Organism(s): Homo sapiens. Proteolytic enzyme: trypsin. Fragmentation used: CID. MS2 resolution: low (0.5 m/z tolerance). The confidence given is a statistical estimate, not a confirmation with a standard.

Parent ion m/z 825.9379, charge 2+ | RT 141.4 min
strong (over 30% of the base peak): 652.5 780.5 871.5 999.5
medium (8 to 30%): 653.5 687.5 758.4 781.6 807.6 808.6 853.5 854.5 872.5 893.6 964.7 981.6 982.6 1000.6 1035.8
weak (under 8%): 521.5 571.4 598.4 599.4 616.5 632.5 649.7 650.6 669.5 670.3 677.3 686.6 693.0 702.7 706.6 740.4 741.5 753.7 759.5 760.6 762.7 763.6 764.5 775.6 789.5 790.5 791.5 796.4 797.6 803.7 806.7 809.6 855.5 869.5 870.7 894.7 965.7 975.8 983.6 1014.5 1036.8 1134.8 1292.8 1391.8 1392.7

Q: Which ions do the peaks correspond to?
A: 652.5 y6, 780.5 y7 +Q, 893.6 y8 +L, 964.7 y9 +A, 1035.8 y10 +A, 1134.8 y11 +V, 616.5 b6, 687.5 b7 +A, 758.4 b8 +A, 871.5 b9 +L, 999.5 b10 +Q, 1292.8 b13 +PPV, 1391.8 b14 +V, 763.6 y7-17, 598.4 b6-18, 669.5 b7-18, 740.4 b8-18, 853.5 b9-18, 981.6 b10-18, 982.6 b10-17, 653.5 y6 isotope, 759.5 b8 isotope, 764.5 y7-17 isotope, 781.6 y7 isotope, 872.5 b9 isotope, 894.7 y8 isotope, 965.7 y9 isotope, 983.6 b10-17 isotope, 1000.6 b10 isotope, 1036.8 y10 isotope, 1392.7 b14 isotope

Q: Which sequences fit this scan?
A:
1. GTDNEVAALQPPVVQL - high, 99%